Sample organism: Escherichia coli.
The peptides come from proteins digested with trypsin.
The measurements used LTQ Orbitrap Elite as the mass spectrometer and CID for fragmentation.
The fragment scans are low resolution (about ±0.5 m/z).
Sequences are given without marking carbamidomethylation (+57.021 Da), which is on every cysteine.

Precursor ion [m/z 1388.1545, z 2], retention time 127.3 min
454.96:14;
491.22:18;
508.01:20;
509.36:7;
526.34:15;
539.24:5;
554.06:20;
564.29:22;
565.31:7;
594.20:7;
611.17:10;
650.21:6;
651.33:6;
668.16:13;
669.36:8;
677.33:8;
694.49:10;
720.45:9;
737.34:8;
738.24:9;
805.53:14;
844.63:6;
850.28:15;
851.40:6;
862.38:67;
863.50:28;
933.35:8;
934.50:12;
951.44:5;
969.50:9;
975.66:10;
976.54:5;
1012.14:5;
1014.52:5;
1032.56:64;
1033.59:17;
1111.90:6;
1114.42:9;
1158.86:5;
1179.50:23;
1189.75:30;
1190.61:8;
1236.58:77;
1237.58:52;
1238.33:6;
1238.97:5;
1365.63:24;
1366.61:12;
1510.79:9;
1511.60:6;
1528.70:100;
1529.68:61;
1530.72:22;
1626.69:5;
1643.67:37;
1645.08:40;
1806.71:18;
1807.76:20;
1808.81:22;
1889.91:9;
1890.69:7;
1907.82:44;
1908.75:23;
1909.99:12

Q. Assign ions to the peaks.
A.
| m/z | ion |
|---|---|
| 564.29 | y5 |
| 677.33 | y6 +I |
| 805.53 | y8 +GA |
| 862.38 | y9 +G |
| 975.66 | y10 +I |
| 1032.56 | y11 +G |
| 1179.50 | y12 +F |
| 1236.58 | y13 +G |
| 1365.63 | y14 +E |
| 1528.70 | y15 +Y |
| 1643.67 | y16 +D |
| 1806.71 | y17 +Y |
| 1907.82 | y18 +T |
| 1189.75 | y24^2 |
| 454.96 | b5 |
| 554.06 | b6 +V |
| 611.17 | b7 +G |
| 668.16 | b8 +G |
| 969.50 | b11 +SIT |
| 1014.52 | y11-18 |
| 1510.79 | y15-18 |
| 1626.69 | y16-17 |
| 1889.91 | y18-18 |
| 594.20 | b7-17 |
| 650.21 | b8-18 |
| 651.33 | b8-17 |
| 737.34 | b9-18 |
| 738.24 | b9-17 |
| 850.28 | b10-18 |
| 951.44 | b11-18 |
| 1114.42 | b12-18 |
| 526.34 | a6 |
| 565.31 | y5 isotope |
| 863.50 | y9 isotope |
| 976.54 | y10 isotope |
| 1033.59 | y11 isotope |
| 1237.58 | y13 isotope |
| 1366.61 | y14 isotope |
| 1529.68 | y15 isotope |
| 1807.76 | y17 isotope |
| 1908.75 | y18 isotope |

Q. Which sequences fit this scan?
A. (pyro)-QNGDGVGGSITYDYEGFGIGGAISSSKR
Confidence in the match: 0.99

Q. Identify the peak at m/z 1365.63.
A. For m/z 1365.63, the assignment is y14: the last 14 residues (EGFGIGGAISSSKR), charge 1+.

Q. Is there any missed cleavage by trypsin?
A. 1, namely after K27.

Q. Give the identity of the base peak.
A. Identity of m/z 1528.70: y15 - the last 15 residues (YEGFGIGGAISSSKR), charge 1+.